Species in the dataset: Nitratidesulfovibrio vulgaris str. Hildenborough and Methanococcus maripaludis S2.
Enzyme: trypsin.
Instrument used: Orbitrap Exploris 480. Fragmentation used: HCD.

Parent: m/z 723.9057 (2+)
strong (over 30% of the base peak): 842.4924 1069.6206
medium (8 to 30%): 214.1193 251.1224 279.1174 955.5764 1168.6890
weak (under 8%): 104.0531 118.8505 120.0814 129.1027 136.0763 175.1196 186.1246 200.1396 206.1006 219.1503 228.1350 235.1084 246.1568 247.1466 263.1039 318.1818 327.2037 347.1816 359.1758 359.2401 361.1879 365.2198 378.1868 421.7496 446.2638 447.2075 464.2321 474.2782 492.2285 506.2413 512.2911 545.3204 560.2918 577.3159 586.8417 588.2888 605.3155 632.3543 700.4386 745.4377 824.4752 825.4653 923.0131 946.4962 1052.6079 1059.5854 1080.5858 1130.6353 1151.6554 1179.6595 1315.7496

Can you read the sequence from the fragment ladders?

Precursor m/z 723.9057 at 2+ works out to 1445.797 Da neutral mass.

y ladder from the C-terminus, baseline water + proton = 19.018:
y1 175.1196: +156.1018 = R
y2 246.1568: +71.0372 = A
y3 359.2401: +113.0833 = L/I
y4 545.3204: +186.0803 = W
y5 632.3543: +87.0339 = S
y6 745.4377: +113.0834 = L/I
y7 842.4924: +97.0547 = P
y8 955.5764: +113.0840 = L/I
y9 1069.6206: +114.0442 = N
y10 1168.6890: +99.0684 = V
y11 1315.7496: +147.0606 = F
Step from the final y ion to the whole peptide (MH+): 131.05 = M

b series (read from the N-terminus; start 1.007, a proton):
b2 279.1174: +278.1101 = possibly D + Y, or F + M (order not shown)
b3 378.1868: +99.0694 = V
b4 492.2285: +114.0417 = N
b5 605.3155: +113.0870 = L/I

The match is MFVNLPLSWIAR (calculated mass 1445.785 Da). Caveat: nothing in these steps tells L from I.

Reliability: high, 99%
What each peak is: 842.4924 [y7]; 1069.6206 [y9]; 251.1224 [a2]; 279.1174 [b2]; 1168.6890 [y10]; 955.5764 [y8]; 214.1193 [internal-VN]; 120.0814 [Imm-F]; 378.1868 [b3]; 492.2285 [b4]; 361.1879 [internal-FVN]; 605.3155 [b5]; 632.3543 [y5]; 104.0531 [Imm-M]; 745.4377 [y6]; 421.7496 [y7^2]; 577.3159 [a5]; 175.1196 [y1]; 327.2037 [internal-VNL]; 200.1396 [internal-NL-CO]; 825.4653 [y7-NH3]; 1151.6554 [y10-NH3]; 246.1568 [y2]; 545.3204 [y4]; 1315.7496 [y11]; 359.2401 [y3]; 824.4752 [y7-H2O]; 588.2888 [b5-NH3]; 228.1350 [internal-NL]; 219.1503 [internal-FV-CO]; 464.2321 [a4]; 186.1246 [internal-VN-CO]; 247.1466 [internal-FV]
Probably co-isolated: GLFALDMGALIAGAK (2+), giving 318.1818 [b3]; 700.4386 [y8]; 1059.5854 [y11]; 1130.6353 [y12]